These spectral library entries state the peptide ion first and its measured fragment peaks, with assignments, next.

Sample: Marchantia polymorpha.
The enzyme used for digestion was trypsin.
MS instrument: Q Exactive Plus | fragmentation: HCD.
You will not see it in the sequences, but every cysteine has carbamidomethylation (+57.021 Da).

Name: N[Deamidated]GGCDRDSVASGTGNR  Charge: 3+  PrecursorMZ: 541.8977
110.071 : 28
113.071 : 6
120.081 : 10
128.082 : 11
129.102 : 63
130.086 : 11
131.081 : 8 (internal-AS-CO)
136.075 : 9
145.060 : 16 (a2)
147.112 : 22
158.092 : 6 (y1-NH3)
159.076 : 12 (internal-AS)
166.061 : 7
171.114 : 6 (internal-VA)
173.056 : 18 (b2)
173.092 : 7
175.119 : 31 (y1)
186.123 : 14
230.077 : 6 (b3)
243.625 : 8 (y5-H2O++)
251.101 : 8
251.150 : 10
287.139 : 12 (y6-H2O++)
294.155 : 8
294.183 : 7
346.184 : 26 (y3)
388.634 : 6 (b7++)
418.152 : 8
423.145 : 19 (b8-H2O++)
432.151 : 15 (b8++)
447.230 : 19 (y4)
449.753 : 28
457.236 : 7
458.683 : 17
467.686 : 28
472.684 : 6 (b9-H2O++)
472.747 : 6
481.683 : 7 (b9++)
484.752 : 28
498.267 : 15
504.253 : 47 (y5)
524.252 : 15
532.266 : 17
551.274 : 7 (y11-H2O++)
573.269 : 11 (y6-H2O)
591.283 : 100 (y6)
644.307 : 20 (y7-H2O)
662.215 : 7
662.319 : 77 (y7)
682.361 : 7
697.806 : 6 (y13++)
726.318 : 23 (y14++)
754.828 : 18 (y15++)
831.430 : 13
845.285 : 24 (b8-H2O)
847.328 : 7
863.296 : 46 (b8)
873.379 : 6
898.497 : 36
934.360 : 9
944.326 : 7
944.500 : 7
962.355 : 20 (b9)
1033.407 : 6 (b10)
Confidence: 99%

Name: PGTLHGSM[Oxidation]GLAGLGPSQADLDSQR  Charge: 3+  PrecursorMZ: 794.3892
110.071 : 49 (imm(H))
127.086 : 13 (a2)
129.102 : 16
136.076 : 7
155.081 : 18 (b2)
157.097 : 8 (internal-PS-CO)
171.112 : 9 (internal-GL)
175.118 : 32 (y1)
185.091 : 10 (internal-PS)
225.097 : 46
313.151 : 9 (internal-PSQ)
338.181 : 61
370.171 : 9 (internal-GPSQ)
390.208 : 46 (y3)
427.695 : 19 (b9++)
453.208 : 14
470.239 : 68
484.236 : 26 (b10++)
498.752 : 13
505.236 : 27 (y4)
506.268 : 15 (b5)
516.269 : 9
519.755 : 20 (b11++)
524.246 : 14
534.263 : 18
539.261 : 12 (b12-H2O++)
548.265 : 43 (b12++)
550.253 : 13 (y10-NH3++)
552.275 : 19
558.765 : 77 (y10++)
569.759 : 7
587.275 : 36 (y11++)
590.808 : 25
618.320 : 33 (y5)
633.315 : 10 (b14++)
733.346 : 61 (y6)
752.359 : 9
785.385 : 48
804.382 : 80 (y7)
854.376 : 15 (b9)
908.440 : 15
915.417 : 17 (y8-NH3)
932.448 : 28 (y8)
959.484 : 12
967.464 : 17 (b10)
1019.469 : 29 (y9)
1031.514 : 11
1036.503 : 34
1038.504 : 22 (b11)
1095.526 : 44 (b12)
1116.520 : 87 (y10)
1135.561 : 19
1144.610 : 9 (b13-CH4SO)
1156.534 : 7 (y11-NH3)
1173.545 : 100 (y11)
1180.601 : 11
1201.635 : 18 (b14-CH4SO)
1208.606 : 40 (b13)
1250.596 : 33
1265.619 : 38 (b14)
1286.620 : 8 (y12)
1343.645 : 18 (y13)
1363.675 : 22
1450.701 : 22
Confidence: 98%

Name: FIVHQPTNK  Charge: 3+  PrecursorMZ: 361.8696
101.071 : 3 (imm(Q))
103.054 : 3
110.071 : 19 (imm(H))
119.049 : 2
120.081 : 100 (imm(F))
129.102 : 28 (y1-H2O)
130.086 : 10 (y1-NH3)
136.076 : 9
143.081 : 2
147.112 : 14 (y1)
155.092 : 3
155.117 : 4
157.097 : 15
166.061 : 7
175.118 : 7
181.097 : 3 (internal-PT-H2O)
185.092 : 9
185.165 : 6 (internal-IV-CO)
199.107 : 2 (internal-PT)
208.108 : 2
209.139 : 2 (internal-VH-CO)
213.160 : 2 (internal-IV)
216.135 : 2
220.107 : 4
226.118 : 6 (internal-QP)
230.130 : 2 (y4++)
233.164 : 22 (a2)
237.134 : 16 (internal-VH)
244.128 : 2 (y2-NH3)
249.098 : 2
253.166 : 2
261.157 : 8 (b2)
262.152 : 2
266.124 : 7 (internal-HQ)
271.175 : 6
277.163 : 2
288.203 : 3
300.018 : 3
305.160 : 2
307.142 : 4
319.159 : 29
322.185 : 3
345.170 : 5
350.217 : 3 (internal-IVH)
353.670 : 2
354.178 : 2 (y6-NH3++)
365.193 : 9 (internal-VHQ)
403.712 : 2 (b7-NH3++)
412.223 : 13 (b7++)
420.226 : 2
434.240 : 3
453.227 : 7
459.256 : 15 (y4)
468.765 : 4 (y8++)
478.274 : 2 (internal-IVHQ)
502.223 : 2
522.245 : 3
540.259 : 31
550.244 : 3
569.304 : 6 (y5-H2O)
570.290 : 9 (y5-NH3)
587.312 : 3 (y5)
637.309 : 4
724.372 : 5 (y6)
Confidence: 99%

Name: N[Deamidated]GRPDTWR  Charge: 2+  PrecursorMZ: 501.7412
102.055 : 2
110.071 : 5
112.087 : 5 (imm(R-NH3))
115.087 : 6
116.071 : 3
120.081 : 6
127.050 : 2
129.102 : 25
130.086 : 5
131.081 : 4
136.075 : 4
143.081 : 2
143.118 : 2
145.061 : 2 (a2)
147.113 : 8
157.108 : 2 (y1-H2O)
158.093 : 8 (y1-NH3)
159.077 : 2
159.091 : 6 (imm(W))
173.056 : 3 (b2)
175.119 : 28 (y1)
185.127 : 3
187.144 : 5
195.088 : 2
197.103 : 5
201.123 : 4
214.130 : 3 (internal-GR)
215.139 : 4
218.149 : 3
226.154 : 5
227.102 : 3
258.144 : 2
269.125 : 2
304.161 : 2
312.131 : 6 (b3-NH3)
329.155 : 7 (b3)
337.186 : 4
337.666 : 6 (y5++)
344.171 : 3 (y2-NH3)
355.198 : 4
373.207 : 21
400.688 : 3
415.716 : 2 (y6++)
418.216 : 2
426.209 : 5 (b4)
435.716 : 3 (y7-NH3++)
437.698 : 2
444.227 : 100 (y7++)
462.245 : 25 (y3)
465.231 : 2
479.232 : 9
483.291 : 11
484.288 : 2
492.733 : 4 (precursor-H2O++)
493.228 : 26 (precursor-NH3++)
527.256 : 2
541.234 : 15 (b5)
577.273 : 2 (y4)
593.834 : 3
642.281 : 5 (b6)
674.324 : 29 (y5)
713.338 : 3
800.364 : 2 (a7)
828.357 : 5 (b7)
Confidence: 99%

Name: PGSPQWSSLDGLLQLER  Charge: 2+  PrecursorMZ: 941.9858
101.071 : 45 (imm(Q))
104.666 : 20
104.721 : 8
115.087 : 10
120.081 : 21
129.102 : 15
136.075 : 21
147.112 : 11
155.081 : 18 (b2)
159.091 : 15 (imm(W))
175.119 : 35 (y1)
214.155 : 11 (internal-LQ-CO)
218.150 : 9
226.118 : 51 (internal-PQ)
242.112 : 31 (b3)
242.148 : 15 (internal-LQ)
246.127 : 10
250.118 : 24
278.113 : 23
279.134 : 12
295.139 : 14
304.160 : 14 (y2)
331.139 : 9
389.143 : 15
406.171 : 100
412.198 : 19 (internal-PQW)
417.244 : 19 (y3)
467.224 : 31 (b5)
499.231 : 11 (internal-SPQW)
517.295 : 14
519.256 : 43
545.302 : 20 (y4)
616.363 : 11
625.306 : 17 (a6)
635.297 : 11 (b6-H2O)
636.279 : 7 (b6-NH3)
653.298 : 22 (b6)
658.389 : 21 (y5)
740.343 : 17 (b7)
740.846 : 19
763.898 : 9 (y13-H2O++)
812.921 : 12 (y14-NH3++)
814.369 : 10
821.432 : 91 (y14++)
827.462 : 7
828.492 : 69 (y7)
855.941 : 25 (y15-H2O++)
864.949 : 16 (y15++)
932.978 : 33 (precursor-H2O++)
988.560 : 21
1028.570 : 12
1055.481 : 20 (b10)
1056.617 : 22
1103.593 : 26
1104.573 : 11
1143.635 : 53 (y10)
1230.663 : 97 (y11)
1250.659 : 65
1363.746 : 43
1416.744 : 74 (y12)
1476.833 : 19
1480.684 : 17
1544.785 : 11
1641.858 : 17 (y14)
Confidence: 99%

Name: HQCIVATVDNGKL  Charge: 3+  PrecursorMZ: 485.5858
101.071 : 11 (imm(Q))
102.055 : 12
110.071 : 52 (imm(H))
112.087 : 7
120.081 : 58
129.102 : 77
130.086 : 13
136.075 : 26
143.081 : 8
143.118 : 11
147.112 : 25
171.113 : 8
173.092 : 9
173.128 : 71
175.119 : 33
177.102 : 9
186.123 : 21
187.108 : 8
201.123 : 18
210.621 : 20
215.103 : 10
215.138 : 9
219.149 : 11
256.125 : 100
260.197 : 17 (y2)
266.125 : 24 (b2)
270.124 : 21 (b4++)
283.142 : 11
305.660 : 8
317.135 : 16
317.217 : 13 (y3)
319.656 : 11 (b5++)
355.170 : 12 (b6++)
380.155 : 10
387.205 : 13
397.182 : 8 (b7-NH3++)
398.164 : 15 (a3)
402.245 : 9
408.144 : 17 (b3-H2O)
419.169 : 16
426.154 : 50 (b3)
430.203 : 10
431.261 : 16 (y4)
432.227 : 13
448.230 : 11
511.247 : 17 (a4)
529.270 : 11
539.238 : 78 (b4)
546.286 : 42 (y5)
555.797 : 10
582.234 : 22
615.361 : 11
626.796 : 15
627.294 : 16
638.305 : 35 (b5)
645.358 : 16 (y6)
709.341 : 19 (b6)
736.386 : 7
746.405 : 18 (y7)
753.391 : 9
773.404 : 15
792.377 : 12 (b7-H2O)
799.420 : 11 (y8-H2O)
817.441 : 25 (y8)
Confidence: 99%